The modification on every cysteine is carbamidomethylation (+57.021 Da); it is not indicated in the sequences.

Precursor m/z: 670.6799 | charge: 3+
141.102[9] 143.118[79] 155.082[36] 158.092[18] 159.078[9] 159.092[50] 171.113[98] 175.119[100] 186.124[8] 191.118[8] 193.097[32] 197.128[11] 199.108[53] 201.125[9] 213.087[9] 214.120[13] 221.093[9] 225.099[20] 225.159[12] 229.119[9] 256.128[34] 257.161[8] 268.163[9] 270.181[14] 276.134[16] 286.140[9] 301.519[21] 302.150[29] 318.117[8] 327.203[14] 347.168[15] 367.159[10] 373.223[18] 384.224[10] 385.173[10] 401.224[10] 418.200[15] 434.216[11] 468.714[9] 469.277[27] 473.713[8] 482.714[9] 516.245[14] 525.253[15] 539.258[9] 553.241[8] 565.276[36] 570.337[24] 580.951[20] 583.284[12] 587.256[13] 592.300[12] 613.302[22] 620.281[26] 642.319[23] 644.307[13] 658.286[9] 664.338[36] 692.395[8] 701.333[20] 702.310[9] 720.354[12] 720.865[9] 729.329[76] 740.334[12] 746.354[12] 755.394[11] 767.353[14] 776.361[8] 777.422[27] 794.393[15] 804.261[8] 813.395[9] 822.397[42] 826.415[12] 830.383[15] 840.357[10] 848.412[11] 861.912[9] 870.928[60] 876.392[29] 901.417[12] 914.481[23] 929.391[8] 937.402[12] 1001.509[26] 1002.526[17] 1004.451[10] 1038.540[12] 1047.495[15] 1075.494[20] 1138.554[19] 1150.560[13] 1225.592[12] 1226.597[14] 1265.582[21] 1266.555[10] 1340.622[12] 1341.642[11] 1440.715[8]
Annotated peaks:
175.119 y1
171.113 b2
143.118 a2
870.928 y16^2+
822.397 y15^2+
664.338 y6
565.276 y5
302.150 int. PGF
777.422 y7
1001.509 y9
914.481 y8
613.302 y11^2+
580.951 y16^3+
1138.554 y10
158.092 y1-NH3
276.134 int. FAG
347.168 y3
418.200 y4
1226.597 y11 13C
270.181 b3
516.245 int. PGFVD
1340.622 y12
1225.592 y11
720.354 y13^2+
813.395 y15-H2O^2+
861.912 y16-H2O^2+
Candidates:
* AVVPGFVDSHSHLVFAGDR - very strong
Formula: C91H136N26O26; Theoretical neutral mass: 2009.0119 Da; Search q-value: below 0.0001

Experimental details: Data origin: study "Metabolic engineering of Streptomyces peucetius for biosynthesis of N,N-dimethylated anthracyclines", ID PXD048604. This one is from Streptomyces peucetius subsp. caesius. The proteins had been digested by trypsin. The measurements used Q Exactive HF as the mass spectrometer and HCD for fragmentation.